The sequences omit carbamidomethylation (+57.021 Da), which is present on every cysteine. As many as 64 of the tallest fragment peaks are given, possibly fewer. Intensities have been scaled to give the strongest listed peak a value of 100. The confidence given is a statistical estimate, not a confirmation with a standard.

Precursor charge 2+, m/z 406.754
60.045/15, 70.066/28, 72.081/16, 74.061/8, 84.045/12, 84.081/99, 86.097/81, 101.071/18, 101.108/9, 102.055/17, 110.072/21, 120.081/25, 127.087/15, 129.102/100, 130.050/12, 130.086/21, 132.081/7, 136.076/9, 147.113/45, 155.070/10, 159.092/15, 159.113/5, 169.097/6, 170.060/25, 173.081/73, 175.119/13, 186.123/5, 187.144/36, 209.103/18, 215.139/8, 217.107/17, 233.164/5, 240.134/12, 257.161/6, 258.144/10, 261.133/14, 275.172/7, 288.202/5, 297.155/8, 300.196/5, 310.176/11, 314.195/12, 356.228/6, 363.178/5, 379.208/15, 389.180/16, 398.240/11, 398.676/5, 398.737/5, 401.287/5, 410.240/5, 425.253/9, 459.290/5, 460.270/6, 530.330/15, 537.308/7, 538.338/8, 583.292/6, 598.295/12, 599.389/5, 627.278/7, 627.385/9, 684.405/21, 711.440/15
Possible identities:
1. KGPAAIQK: 99%
Calculated monoisotopic mass: 811.4916 Da | Backbone bonds with an ion: 7 of 7 | Source protein: Keratin, type I cytoskeletal 9 (KRT9, P35527) | Position in protein: 192-199 | Organism: Homo sapiens | Measured neutral mass: 811.493 Da | Order not fixed by the main ion series: none
Identified fragments:
60.045/15 <?>, 70.066/28 <imm P>, 72.081/16 <?>, 74.061/8 <?>, 84.045/12 <imm Q-17>, 84.081/99 <imm K-17>, 86.097/81 <imm L/I>, 101.071/18 <imm Q>, 101.108/9 <a1>, 102.055/17 <?>, 110.072/21 <?>, 120.081/25 <?>, 127.087/15 <?>, 129.102/100 <y1-18>, 130.050/12 <?>, 130.086/21 <y1-17>, 132.081/7 <?>, 136.076/9 <?>, 147.113/45 <y1>, 155.070/10 <?>, 159.092/15 <?>, 159.113/5 <?>, 169.097/6 <b2-17>, 170.060/25 <?>, 173.081/73 <?>, 175.119/13 <?>, 186.123/5 <b2>, 187.144/36 <?>, 209.103/18 <?>, 215.139/8 <?>, 217.107/17 <?>, 233.164/5 <?>, 240.134/12 <internal PAA>, 257.161/6 <y2-18>, 258.144/10 <y2-17>, 261.133/14 <?>, 275.172/7 <y2>, 288.202/5 <?>, 297.155/8 <internal GPAA>, 300.196/5 <?>, 310.176/11 <?>, 314.195/12 <y6^2>, 356.228/6 <?>, 363.178/5 <?>, 379.208/15 <?>, 389.180/16 <?>, 398.240/11 <precursor-17^2>, 398.676/5 <?>, 398.737/5 <?>, 401.287/5 <?>, 410.240/5 <?>, 425.253/9 <b5>, 459.290/5 <y4>, 460.270/6 <?>, 530.330/15 <y5>, 537.308/7 <?>, 538.338/8 <b6>, 583.292/6 <?>, 598.295/12 <?>, 599.389/5 <?>, 627.278/7 <?>, 627.385/9 <y6>, 684.405/21 <y7>, 711.440/15 <?>

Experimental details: Sample: Homo sapiens. The protease here was trypsin. MS2 spectra: HCD, acquired on Q Exactive HF.